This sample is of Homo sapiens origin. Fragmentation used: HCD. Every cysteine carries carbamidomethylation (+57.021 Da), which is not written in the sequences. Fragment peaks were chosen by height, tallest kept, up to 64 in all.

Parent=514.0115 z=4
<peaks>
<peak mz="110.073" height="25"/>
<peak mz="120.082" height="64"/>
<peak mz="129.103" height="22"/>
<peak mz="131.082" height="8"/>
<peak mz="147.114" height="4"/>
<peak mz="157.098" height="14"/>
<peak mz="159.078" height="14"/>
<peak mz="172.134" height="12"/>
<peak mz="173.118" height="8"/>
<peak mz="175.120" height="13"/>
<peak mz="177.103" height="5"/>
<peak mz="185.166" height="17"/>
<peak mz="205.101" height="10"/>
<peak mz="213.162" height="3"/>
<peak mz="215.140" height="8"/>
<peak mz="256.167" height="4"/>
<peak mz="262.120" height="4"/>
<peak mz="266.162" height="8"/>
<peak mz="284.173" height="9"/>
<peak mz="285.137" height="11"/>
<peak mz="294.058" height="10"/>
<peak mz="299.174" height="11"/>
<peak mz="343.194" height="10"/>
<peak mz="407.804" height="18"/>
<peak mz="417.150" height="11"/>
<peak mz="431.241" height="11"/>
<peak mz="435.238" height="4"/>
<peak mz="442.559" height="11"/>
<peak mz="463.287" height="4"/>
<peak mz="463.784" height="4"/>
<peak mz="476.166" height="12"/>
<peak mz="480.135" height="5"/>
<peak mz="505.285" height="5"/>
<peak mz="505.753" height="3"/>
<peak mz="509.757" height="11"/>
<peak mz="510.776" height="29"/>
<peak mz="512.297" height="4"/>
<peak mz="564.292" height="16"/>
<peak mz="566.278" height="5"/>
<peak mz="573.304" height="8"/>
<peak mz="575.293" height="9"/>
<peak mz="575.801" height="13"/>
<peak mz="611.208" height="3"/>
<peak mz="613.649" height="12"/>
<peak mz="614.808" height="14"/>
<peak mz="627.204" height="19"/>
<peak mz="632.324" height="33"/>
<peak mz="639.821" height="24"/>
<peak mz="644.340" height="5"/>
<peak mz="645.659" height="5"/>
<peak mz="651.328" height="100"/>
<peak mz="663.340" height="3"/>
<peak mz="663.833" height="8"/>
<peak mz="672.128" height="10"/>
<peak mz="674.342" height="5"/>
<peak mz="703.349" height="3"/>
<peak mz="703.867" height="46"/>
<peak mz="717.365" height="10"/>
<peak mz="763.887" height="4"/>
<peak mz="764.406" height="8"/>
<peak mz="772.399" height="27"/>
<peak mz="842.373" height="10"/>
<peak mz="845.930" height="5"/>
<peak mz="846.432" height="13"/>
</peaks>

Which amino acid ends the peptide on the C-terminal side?
R = arginine.

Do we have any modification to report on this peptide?
No modifications to list.

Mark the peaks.
y1 at 175.120, y3 at 435.238, y6 at 717.365, y8(2+) at 510.776, y9(2+) at 575.293, y10(2+) at 639.821, y11(2+) at 703.867, y12(2+) at 772.399, y13(2+) at 845.930, y13(3+) at 564.292, y15(3+) at 632.324, y16(3+) at 651.328, b2 at 159.078, y12-17(2+) at 763.887, a2 at 131.082, precursor-17(4+) at 509.757, int. GGF at 262.120, int. HK at 266.162, int. FH at 285.137, immonium H at 110.073, immonium F at 120.082

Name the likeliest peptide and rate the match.
TGGFFHKEEFRPNAPYR
Reliability: 99%